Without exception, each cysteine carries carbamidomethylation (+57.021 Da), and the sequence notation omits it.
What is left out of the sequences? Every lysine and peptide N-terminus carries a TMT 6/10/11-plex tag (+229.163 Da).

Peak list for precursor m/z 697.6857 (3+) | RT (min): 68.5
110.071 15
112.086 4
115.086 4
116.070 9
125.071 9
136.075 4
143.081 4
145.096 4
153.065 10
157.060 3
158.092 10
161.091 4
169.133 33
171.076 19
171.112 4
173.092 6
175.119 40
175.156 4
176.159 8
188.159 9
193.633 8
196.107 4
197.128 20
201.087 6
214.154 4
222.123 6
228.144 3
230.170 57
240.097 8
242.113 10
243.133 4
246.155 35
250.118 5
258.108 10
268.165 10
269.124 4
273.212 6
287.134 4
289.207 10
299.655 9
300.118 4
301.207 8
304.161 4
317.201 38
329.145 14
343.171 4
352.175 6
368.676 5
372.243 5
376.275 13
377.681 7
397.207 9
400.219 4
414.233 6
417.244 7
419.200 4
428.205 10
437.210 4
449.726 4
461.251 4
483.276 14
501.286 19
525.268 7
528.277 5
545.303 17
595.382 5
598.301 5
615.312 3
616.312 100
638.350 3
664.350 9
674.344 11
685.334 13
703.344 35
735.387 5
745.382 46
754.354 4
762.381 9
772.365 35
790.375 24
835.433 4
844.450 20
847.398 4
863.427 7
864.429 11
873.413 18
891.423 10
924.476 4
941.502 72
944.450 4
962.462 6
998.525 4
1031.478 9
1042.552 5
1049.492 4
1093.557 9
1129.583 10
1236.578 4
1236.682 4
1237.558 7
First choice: SPSDSSTASTPVAEQIER
P(correct): 99%
Modified residues: only the fixed ones
Precursor error: +1.1 ppm
Explained intensity: 70%
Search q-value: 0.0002
Protein match: Drebrin (DBN1, Q16643)
Taxon: Homo sapiens
Order taken from the database: P2-S3
Matched peaks: 112.09 [imm R-NH3], 145.10 [int. TA-CO], 158.09 [y1-NH3+], 169.13 [int. PV-CO], 171.11 [int. VA], 173.09 [int. TA], 175.12 [y1+], 197.13 [int. PV], 201.09 [int. AE], 230.17 [tag ion], 240.10 [int. EQ-H2O], 243.13 [int. IE], 258.11 [int. EQ], 268.17 [int. PVA], 287.13 [y2-NH3+], 289.21 [a1+], 300.12 [int. PSD], 304.16 [y2+], 317.20 [b1+], 329.15 [int. AEQ], 397.21 [int. PVAE], 400.22 [y3-NH3+], 417.24 [y3+], 483.28 [b3-H2O+], 501.29 [b3+], 525.27 [int. PVAEQ], 528.28 [y4-NH3+], 545.30 [y4+], 598.30 [b4-H2O+], 616.31 [b4+], 638.35 [int. PVAEQI], 674.34 [y5+], 685.33 [b5-H2O+], 703.34 [b5+], 745.38 [y6+], 762.38 [a6+], 772.37 [b6-H2O+], 790.38 [b6+], 844.45 [y7+], 863.43 [a7+], 873.41 [b7-H2O+], 891.42 [b7+], 924.48 [y8-NH3+], 941.50 [y8+], 944.45 [b8-H2O+], 962.46 [b8+], 1031.48 [b9-H2O+], 1042.55 [y9+], 1049.49 [b9+], 1129.58 [y10+]

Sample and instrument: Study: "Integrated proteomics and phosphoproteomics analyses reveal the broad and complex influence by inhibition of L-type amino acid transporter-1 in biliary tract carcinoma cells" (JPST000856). The specimen is from Homo sapiens. The sample: strain: KKU-213; material: biliary tract cancer cells; extract: whole proteome. Proteins were digested with trypsin. The data come from Q Exactive.